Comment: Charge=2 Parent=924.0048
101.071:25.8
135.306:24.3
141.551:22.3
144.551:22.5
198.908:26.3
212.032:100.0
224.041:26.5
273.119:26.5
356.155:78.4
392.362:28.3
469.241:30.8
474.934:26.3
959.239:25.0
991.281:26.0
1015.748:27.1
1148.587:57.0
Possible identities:
1) SGQTIVILFSNIQNNAK - uncertain, 60%
Ion assignments: 1148.587 (y10), 273.119 (b3), 356.155 (b4-H2O), 469.241 (b5-H2O), 101.071 (Imm-Q)

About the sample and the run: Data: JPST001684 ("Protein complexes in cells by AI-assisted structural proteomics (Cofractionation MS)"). Derived from Bacillus subtilis subsp. subtilis str. 168. The sample: strain: 168. The proteins were cleaved with trypsin. Instrument = Q Exactive.